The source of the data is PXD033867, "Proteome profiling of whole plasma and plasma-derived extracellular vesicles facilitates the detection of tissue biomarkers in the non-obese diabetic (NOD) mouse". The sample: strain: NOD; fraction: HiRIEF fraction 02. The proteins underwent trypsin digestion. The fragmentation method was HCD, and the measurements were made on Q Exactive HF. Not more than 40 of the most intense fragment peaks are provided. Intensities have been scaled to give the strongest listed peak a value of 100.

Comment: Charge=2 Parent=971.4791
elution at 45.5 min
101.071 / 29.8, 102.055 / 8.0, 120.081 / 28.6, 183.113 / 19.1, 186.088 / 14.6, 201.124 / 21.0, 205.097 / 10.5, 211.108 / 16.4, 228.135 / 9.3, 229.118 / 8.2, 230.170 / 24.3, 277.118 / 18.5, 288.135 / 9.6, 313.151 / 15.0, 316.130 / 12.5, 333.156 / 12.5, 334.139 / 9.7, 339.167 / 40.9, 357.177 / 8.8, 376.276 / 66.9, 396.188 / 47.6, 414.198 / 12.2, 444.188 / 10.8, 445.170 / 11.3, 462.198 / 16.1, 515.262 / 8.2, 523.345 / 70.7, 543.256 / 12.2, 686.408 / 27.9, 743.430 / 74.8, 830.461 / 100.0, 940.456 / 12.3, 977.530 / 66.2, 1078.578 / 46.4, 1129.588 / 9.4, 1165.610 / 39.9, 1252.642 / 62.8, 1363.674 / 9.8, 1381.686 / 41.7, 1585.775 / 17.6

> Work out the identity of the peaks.
376.276 → y1 +K[+229.1629]
523.345 → y2 +F
686.408 → y3 +Y
743.430 → y4 +G
830.461 → y5 +S
977.530 → y6 +F
1078.578 → y7 +T
1165.610 → y8 +S
1252.642 → y9 +S
1381.686 → y10 +E
1585.775 → y12 +GF
229.118 → b2 +EV
357.177 → b3 +Q
414.198 → b4 +G
1363.674 → y10-H2O
211.108 → b2-H2O
339.167 → b3-H2O
396.188 → b4-H2O
543.256 → b5-H2O
102.055 → a1
201.124 → a2
186.088 → int(QG)
205.097 → int(GF)
228.135 → int(VQ)
277.118 → int(FE)
316.130 → int(GFE-H2O)
333.156 → int(QGF)
334.139 → int(GFE)
462.198 → int(QGFE)
101.071 → Q immonium
120.081 → F immonium
230.170 → cleaved tag

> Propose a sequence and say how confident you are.
1) EVQGFESSTFSGYFK[+229.1629] (confidence 99%)

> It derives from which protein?
Gelsolin (Gsn, P13020), residues 146 to 160.

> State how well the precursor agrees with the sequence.
Theoretical m/z 971.4752; mass error +4.0 ppm.